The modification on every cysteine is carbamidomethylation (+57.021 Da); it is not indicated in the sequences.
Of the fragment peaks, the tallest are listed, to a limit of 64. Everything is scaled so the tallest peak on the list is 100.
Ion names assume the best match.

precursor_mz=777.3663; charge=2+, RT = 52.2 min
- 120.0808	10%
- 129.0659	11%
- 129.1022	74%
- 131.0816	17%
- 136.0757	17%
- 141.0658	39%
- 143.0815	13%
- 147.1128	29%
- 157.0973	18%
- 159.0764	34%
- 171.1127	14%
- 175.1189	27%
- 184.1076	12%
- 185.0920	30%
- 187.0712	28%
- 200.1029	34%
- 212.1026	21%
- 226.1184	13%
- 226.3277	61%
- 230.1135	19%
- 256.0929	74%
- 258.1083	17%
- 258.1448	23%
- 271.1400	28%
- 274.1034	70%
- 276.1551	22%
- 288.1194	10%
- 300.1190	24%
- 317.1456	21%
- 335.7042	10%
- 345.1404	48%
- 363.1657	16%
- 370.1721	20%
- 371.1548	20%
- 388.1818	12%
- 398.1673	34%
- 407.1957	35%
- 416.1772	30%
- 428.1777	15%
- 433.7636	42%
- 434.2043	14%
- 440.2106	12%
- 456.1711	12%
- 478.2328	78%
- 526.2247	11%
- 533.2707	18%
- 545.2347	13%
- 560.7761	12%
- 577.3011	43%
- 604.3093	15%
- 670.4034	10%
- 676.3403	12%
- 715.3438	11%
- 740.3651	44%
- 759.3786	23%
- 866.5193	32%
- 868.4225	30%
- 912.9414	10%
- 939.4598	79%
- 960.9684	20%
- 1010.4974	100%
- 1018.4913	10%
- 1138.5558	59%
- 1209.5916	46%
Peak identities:
147.1128	y1 +K
276.1551	y2 +E
407.1957	y3 +M
478.2328	y4 +A
577.3011	y5 +V
740.3651	y6 +Y
868.4225	y7 +Q
939.4598	y8 +A
1010.4974	y9 +A
1138.5558	y10 +Q
1209.5916	y11 +A
159.0764	b2 +GT
274.1034	b3 +D
345.1404	b4 +A
416.1772	b5 +A
129.1022	y1-H2O
258.1448	y2-H2O
560.7761	y10-H2O^2
141.0658	b2-H2O
256.0929	b3-H2O
398.1673	b5-H2O
526.2247	b6-H2O
131.0816	a2
317.1456	a4
388.1818	a5
143.0815	AA internal
171.1127	VA internal
187.0712	DA internal
200.1029	AQ internal
258.1083	DAA internal
271.1400	AAQ internal
288.1194	TDA internal
363.1657	AQY internal
434.2043	AAQY internal
136.0757	imm Y
What it could be:
#1 GTDAAQAAQYVAMEK [secure]
Explained intensity: 70%
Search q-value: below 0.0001
Neutral mass: 1552.718 Da
Order taken from the database: G1-T2

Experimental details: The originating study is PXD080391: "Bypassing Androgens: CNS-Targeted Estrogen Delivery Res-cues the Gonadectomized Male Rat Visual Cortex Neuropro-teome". The sample was prepared from Rattus norvegicus. Sample details: strain: Brown Norway; material: visual cortex; treatment: orchiectomy. Digested with trypsin. MS instrument: Orbitrap Exploris 480.